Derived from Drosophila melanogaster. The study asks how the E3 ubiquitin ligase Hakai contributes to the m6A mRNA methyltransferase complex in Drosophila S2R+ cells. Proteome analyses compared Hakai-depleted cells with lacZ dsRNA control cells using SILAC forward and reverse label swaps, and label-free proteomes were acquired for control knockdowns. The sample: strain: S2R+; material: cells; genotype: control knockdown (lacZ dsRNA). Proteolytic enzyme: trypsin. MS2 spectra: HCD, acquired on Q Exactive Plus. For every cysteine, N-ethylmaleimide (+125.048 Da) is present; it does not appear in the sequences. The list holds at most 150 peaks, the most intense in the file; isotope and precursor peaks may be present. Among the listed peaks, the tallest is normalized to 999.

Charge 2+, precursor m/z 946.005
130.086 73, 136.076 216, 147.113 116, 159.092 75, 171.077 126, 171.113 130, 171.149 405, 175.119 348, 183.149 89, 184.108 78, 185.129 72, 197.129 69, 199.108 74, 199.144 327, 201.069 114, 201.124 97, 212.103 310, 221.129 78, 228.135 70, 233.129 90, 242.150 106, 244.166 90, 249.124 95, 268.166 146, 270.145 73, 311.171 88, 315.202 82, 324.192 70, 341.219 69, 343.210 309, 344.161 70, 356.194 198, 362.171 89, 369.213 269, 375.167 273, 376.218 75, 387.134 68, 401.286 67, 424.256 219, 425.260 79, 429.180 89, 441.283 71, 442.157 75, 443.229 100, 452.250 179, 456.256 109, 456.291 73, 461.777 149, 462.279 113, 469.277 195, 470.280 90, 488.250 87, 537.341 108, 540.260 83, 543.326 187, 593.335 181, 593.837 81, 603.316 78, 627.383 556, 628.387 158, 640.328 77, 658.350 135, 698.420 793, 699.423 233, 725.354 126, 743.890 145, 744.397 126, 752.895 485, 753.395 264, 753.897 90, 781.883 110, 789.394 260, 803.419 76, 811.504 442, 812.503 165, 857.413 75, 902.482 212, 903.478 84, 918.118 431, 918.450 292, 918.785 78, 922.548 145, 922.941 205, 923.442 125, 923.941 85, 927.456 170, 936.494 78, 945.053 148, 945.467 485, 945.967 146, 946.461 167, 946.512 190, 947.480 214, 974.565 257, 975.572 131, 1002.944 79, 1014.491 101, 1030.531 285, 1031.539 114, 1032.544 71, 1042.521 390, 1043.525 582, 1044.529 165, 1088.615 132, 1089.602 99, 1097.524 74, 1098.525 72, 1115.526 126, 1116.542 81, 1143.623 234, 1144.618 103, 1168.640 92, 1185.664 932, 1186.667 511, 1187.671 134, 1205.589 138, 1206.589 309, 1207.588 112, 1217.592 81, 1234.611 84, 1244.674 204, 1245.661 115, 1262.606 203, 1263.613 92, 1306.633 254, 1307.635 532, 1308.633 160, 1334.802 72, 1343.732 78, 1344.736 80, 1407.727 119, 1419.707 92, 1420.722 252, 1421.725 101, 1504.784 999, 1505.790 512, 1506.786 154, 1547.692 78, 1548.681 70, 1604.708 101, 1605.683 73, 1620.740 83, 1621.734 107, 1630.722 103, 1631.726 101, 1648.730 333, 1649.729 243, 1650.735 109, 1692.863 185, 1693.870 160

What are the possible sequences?
  VVSTPYTLQLMDSLPAR (confidence 99%)

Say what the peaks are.
immonium Y at 136.076; a2 at 171.149; y1 at 175.119; b2 at 199.144; b3-H2O at 268.166; y3 at 343.210; internal TPY-H2O at 344.161; internal TPY at 362.171; b4-H2O at 369.213; y8-NH3²⁺ at 443.229; y4 at 456.291; y5 at 543.326; internal PYTLQ at 603.316; y6 at 658.350; y13-H2O²⁺ at 743.890; y13-H2O²⁺ isotope at 744.397; y13²⁺ at 752.895; y13²⁺ isotope at 753.395; y13²⁺ 2nd isotope at 753.897; y7 at 789.394; y14²⁺ at 803.419; y8 at 902.482; y8 isotope at 903.478; y9 at 1030.531; y9 isotope at 1031.539; y9 2nd isotope at 1032.544; y10 at 1143.623; y10 isotope at 1144.618; y11 at 1244.674; y12 at 1407.727; y13 at 1504.784; y13 isotope at 1505.790; y13 2nd isotope at 1506.786; y15 at 1692.863; y15 isotope at 1693.870

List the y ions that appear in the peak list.
y1, y3, y4, y5, y6, y7, y8, y9, y10, y11, y12, y13, y14 and y15.

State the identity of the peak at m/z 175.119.
m/z 175.119 corresponds to y1, i.e. the last residue (R), charge 1+.

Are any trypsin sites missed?
No missed sites.